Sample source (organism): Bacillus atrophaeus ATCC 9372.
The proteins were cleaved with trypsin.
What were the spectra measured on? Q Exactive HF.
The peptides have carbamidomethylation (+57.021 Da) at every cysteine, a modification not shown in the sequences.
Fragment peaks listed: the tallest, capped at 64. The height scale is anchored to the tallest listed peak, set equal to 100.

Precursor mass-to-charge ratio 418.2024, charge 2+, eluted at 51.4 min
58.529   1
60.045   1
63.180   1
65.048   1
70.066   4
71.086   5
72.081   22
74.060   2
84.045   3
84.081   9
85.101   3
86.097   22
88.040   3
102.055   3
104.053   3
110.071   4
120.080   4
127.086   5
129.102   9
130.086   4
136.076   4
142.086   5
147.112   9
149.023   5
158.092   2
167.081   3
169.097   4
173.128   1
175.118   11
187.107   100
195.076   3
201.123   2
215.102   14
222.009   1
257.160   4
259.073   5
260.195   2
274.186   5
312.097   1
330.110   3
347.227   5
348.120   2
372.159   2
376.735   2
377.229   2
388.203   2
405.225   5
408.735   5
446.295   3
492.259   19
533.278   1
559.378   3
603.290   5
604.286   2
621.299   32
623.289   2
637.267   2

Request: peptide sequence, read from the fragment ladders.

Charge 2+ and m/z 418.2024 put the neutral mass of the precursor at 834.390 Da.

y series (read from the C-terminus; start 19.018, water plus a proton):
y1 175.118: +156.100 = R
y2 274.186: +99.068 = V
y3 405.225: +131.039 = M
y4 492.259: +87.034 = S
y5 621.299: +129.040 = E
From the end of the y ladder to the whole peptide (MH+): 214.10 = a gap that may be D + V (this step gives no order)

The steps fix (214.10 Da)ESMVR, where a mass stands for residues that they leave open.

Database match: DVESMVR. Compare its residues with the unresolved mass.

Gap 214.10 -> DV (214.095)
Whole peptide: calculated 834.391 Da, measured 834.390.

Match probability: 99%
Marked peaks: 175.118 = y1; 274.186 = y2; 405.225 = y3; 492.259 = y4; 621.299 = y5; 215.102 = b2; 158.092 = y1-NH3; 257.160 = y2-NH3; 388.203 = y3-NH3; 603.290 = y5-H2O; 88.040 = a1; 187.107 = a2; 330.110 = ESM-H2O internal; 348.120 = ESM internal; 60.045 = immonium S; 72.081 = immonium V; 84.045 = immonium E-H2O; 102.055 = immonium E; 104.053 = immonium M